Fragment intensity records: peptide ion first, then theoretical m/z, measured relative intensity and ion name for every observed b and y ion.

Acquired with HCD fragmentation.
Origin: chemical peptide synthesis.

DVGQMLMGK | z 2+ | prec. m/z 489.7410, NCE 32
(147.113 | 14) "y(1)"
(204.134 | 29) "y(2)"
(215.103 | 22) "b(2)"
(272.124 | 9) "b(3)"
(335.175 | 32) "y(3)"
(400.183 | 3) "b(4)"
(448.259 | 19) "y(4)"
(531.223 | 1) "b(5)"
(579.299 | 30) "y(5)"
(707.358 | 11) "y(6)"
(764.379 | 100) "y(7)"

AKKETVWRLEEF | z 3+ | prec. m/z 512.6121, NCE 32
(166.086 | 100) "y(1)"
(200.139 | 17) "b(2)"
(229.142 | 1) "b(4)++"
(279.666 | 2) "b(5)++"
(295.129 | 3) "y(2)"
(328.234 | 4) "b(3)"
(329.200 | 6) "b(6)++"
(422.240 | 1) "b(7)++"
(424.171 | 1) "y(3)"
(457.277 | 10) "b(4)"
(489.756 | 1) "y(7)++"
(500.290 | 13) "b(8)++"
(537.255 | 1) "y(4)"
(556.832 | 7) "b(9)++"
(558.325 | 6) "b(5)"
(621.354 | 45) "b(10)++"
(657.393 | 5) "b(6)"
(668.848 | 4) "y(10)++"
(685.875 | 45) "b(11)++"
(693.357 | 8) "y(5)"
(732.896 | 2) "y(11)++"
(879.436 | 27) "y(6)"
(978.504 | 2) "y(7)"
(999.573 | 1) "b(8)"
(1079.552 | 1) "y(8)"
(1208.595 | 1) "y(9)"
(1241.700 | 1) "b(10)"

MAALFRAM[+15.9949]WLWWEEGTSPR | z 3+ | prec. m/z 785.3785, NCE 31
(175.119 | 15) "y(1)"
(203.085 | 31) "b(2)"
(272.172 | 21) "y(2)"
(274.122 | 29) "b(3)"
(359.204 | 19) "y(3)"
(387.206 | 4) "b(4)"
(454.728 | 6) "b(8)++"
(460.251 | 10) "y(4)"
(481.222 | 3) "y(8)++"
(517.273 | 59) "y(5)"
(534.274 | 6) "b(5)"
(547.767 | 13) "b(9)++"
(604.309 | 8) "b(10)++"
(646.315 | 76) "y(6)"
(690.376 | 6) "b(6)"
(697.349 | 17) "b(11)++"
(775.358 | 93) "y(7)"
(790.389 | 4) "b(12)++"
(908.448 | 24) "b(8)"
(910.930 | 11) "y(14)++"
(961.437 | 100) "y(8)"
(984.465 | 14) "y(15)++"
(1041.007 | 12) "y(16)++"
(1076.525 | 28) "y(17)++"
(1094.527 | 30) "b(9)"
(1112.044 | 17) "y(18)++"
(1147.517 | 72) "y(9)"
(1207.611 | 49) "b(10)"
(1260.601 | 6) "y(10)"
(1393.691 | 28) "b(11)"

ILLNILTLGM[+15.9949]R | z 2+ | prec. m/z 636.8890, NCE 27
(175.119 | 2) "y(1)"
(227.175 | 74) "b(2)"
(322.154 | 3) "y(2)"
(340.259 | 14) "b(3)"
(379.176 | 25) "y(3)"
(454.302 | 38) "b(4)"
(467.263 | 1) "y(8)++"
(492.260 | 15) "y(4)"
(523.805 | 14) "y(9)++"
(567.386 | 22) "b(5)"
(580.347 | 4) "y(10)++"
(593.308 | 53) "y(5)"
(680.471 | 4) "b(6)"
(706.392 | 100) "y(6)"
(781.518 | 2) "b(7)"
(819.476 | 29) "y(7)"
(933.519 | 61) "y(8)"
(1046.603 | 69) "y(9)"
(1159.687 | 7) "y(10)"

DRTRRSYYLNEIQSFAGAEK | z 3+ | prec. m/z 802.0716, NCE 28
(147.113 | 100) "y(1)"
(276.155 | 47) "y(2)"
(347.193 | 15) "y(3)"
(404.214 | 49) "y(4)"
(475.251 | 21) "y(5)"
(709.352 | 11) "y(7)"
(784.402 | 59) "b(12)++"
(837.410 | 10) "y(8)"
(938.465 | 11) "y(16)++"
(950.494 | 11) "y(9)"
(1029.511 | 16) "b(17)++"
(1065.030 | 18) "b(18)++"
(1129.551 | 29) "b(19)++"

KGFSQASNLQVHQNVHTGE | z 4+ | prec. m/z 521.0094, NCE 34
(148.060 | 100) "y(1)"
(186.124 | 7) "b(2)"
(205.082 | 20) "y(2)"
(274.645 | 8) "b(5)++"
(306.130 | 19) "y(3)"
(333.192 | 23) "b(3)"
(420.224 | 37) "b(4)"
(443.188 | 36) "y(4)"
(461.212 | 25) "y(8)++"
(510.746 | 17) "y(9)++"
(548.283 | 78) "b(5)"
(574.776 | 9) "y(10)++"
(619.320 | 44) "b(6)"
(626.319 | 16) "b(17)+++"
(631.318 | 30) "y(11)++"
(656.300 | 17) "y(6)"
(688.339 | 27) "y(12)++"
(706.352 | 18) "b(7)"
(731.855 | 12) "y(13)++"
(784.358 | 18) "y(7)"
(921.417 | 41) "y(8)"
(1020.486 | 23) "y(9)"

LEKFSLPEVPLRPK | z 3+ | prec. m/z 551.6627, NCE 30
(147.113 | 6) "y(1)"
(243.134 | 7) "b(2)"
(244.166 | 1) "y(2)"
(305.705 | 44) "y(5)++"
(355.240 | 4) "y(6)++"
(371.229 | 1) "b(3)"
(400.267 | 3) "y(3)"
(408.237 | 2) "b(7)++"
(468.287 | 13) "y(8)++"
(472.758 | 8) "b(8)++"
(513.351 | 6) "y(4)"
(518.297 | 2) "b(4)"
(605.329 | 4) "b(5)"
(610.404 | 100) "y(5)"
(641.880 | 2) "y(11)++"
(705.927 | 7) "y(12)++"
(709.472 | 11) "y(6)"
(770.448 | 3) "y(13)++"
(838.515 | 5) "y(7)"
(935.567 | 8) "y(8)"
(944.509 | 24) "b(8)"
(1043.577 | 3) "b(9)"

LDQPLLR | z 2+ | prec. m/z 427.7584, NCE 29
(175.119 | 16) "y(1)"
(229.118 | 20) "b(2)"
(249.674 | 4) "y(4)++"
(288.203 | 9) "y(2)"
(313.703 | 2) "y(5)++"
(357.177 | 8) "b(3)"
(401.287 | 7) "y(3)"
(498.340 | 100) "y(4)"
(626.398 | 29) "y(5)"
(741.425 | 36) "y(6)"